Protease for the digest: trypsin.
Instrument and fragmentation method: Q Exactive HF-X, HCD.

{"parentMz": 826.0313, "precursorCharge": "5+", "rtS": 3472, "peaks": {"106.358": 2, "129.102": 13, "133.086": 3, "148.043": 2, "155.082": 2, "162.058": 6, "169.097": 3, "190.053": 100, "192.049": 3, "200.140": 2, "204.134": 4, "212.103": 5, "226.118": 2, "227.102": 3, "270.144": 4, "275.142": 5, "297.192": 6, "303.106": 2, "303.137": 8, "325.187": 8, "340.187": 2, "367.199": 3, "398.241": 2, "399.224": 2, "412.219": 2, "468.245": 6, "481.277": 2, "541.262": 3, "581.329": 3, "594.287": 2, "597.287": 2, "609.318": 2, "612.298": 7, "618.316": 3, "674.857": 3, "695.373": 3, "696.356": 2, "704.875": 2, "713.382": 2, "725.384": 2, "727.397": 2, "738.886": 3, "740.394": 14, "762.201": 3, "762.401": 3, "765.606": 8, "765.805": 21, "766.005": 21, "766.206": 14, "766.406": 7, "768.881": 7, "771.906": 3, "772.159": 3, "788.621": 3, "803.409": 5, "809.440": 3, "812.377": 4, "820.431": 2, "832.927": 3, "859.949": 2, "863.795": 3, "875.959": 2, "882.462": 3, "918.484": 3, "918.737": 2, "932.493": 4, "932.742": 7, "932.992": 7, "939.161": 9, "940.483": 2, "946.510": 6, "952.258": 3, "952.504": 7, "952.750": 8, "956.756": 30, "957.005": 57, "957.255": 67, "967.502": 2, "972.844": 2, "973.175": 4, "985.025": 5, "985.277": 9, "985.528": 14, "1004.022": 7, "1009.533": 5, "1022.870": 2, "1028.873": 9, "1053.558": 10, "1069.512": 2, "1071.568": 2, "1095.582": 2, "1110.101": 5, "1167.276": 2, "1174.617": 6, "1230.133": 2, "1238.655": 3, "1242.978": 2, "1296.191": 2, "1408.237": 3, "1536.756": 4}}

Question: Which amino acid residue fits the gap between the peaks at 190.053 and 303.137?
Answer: Measured gap 113.084 versus residue mass 113.084: a match to leucine or isoleucine (L/I).

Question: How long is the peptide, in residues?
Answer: Length: 37 residues.

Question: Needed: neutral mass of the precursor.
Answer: 4125.120 Da = 5 × (m/z − 1.00728).

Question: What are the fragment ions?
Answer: y2 +GK at 204.134; y3 +Y at 367.199; y4 +T at 468.245; y5 +E at 597.287; y7 +TN at 812.377; y9 +EK at 1069.512; y13 at 1536.756; y13^2+ at 768.881; y14^2+ +K at 832.927; y15^2+ +V at 882.462; y16^2+ +K at 946.510; y17^2+ +D at 1004.022; y18^2+ +V at 1053.558; y19^2+ +I at 1110.101; y20^2+ +E at 1174.617; y21^2+ +Q at 1238.655; y22^3+ +I at 863.795; y25^3+ +TPE at 972.844; y27^3+ +PA at 1028.873; y28^3+ +K at 1071.568; y31^3+ +SEA at 1167.276; y34^3+ +GGL at 1242.978; y35^5+ +P at 765.606; b1 +(+42.01)-M(+15.99) at 190.053; b2 +I at 303.137; b26^2+ at 1408.237; b26^3+ at 939.161; y1-H2O at 129.102; y21-NH3^2+ at 1230.133; a1 at 162.058; a2 at 275.142; int PGG at 212.103; int PAT at 270.144; int AKP at 297.192; int IPGG at 325.187; int PEI at 340.187; int KPAT at 398.241; int PGGLS at 412.219; int PGGLSE at 541.262; int PQLEEK at 725.384; y35^5+ 13C at 765.805; y35^5+ 13C2 at 766.005; y35^5+ 13C3 at 766.206; y25^3+ 13C at 973.175

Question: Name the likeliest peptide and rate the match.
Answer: (+42.01)-M(+15.99)IPGGLSEAKPATPEIQEIVDKVKPQLEEKTNETYGK (0.99)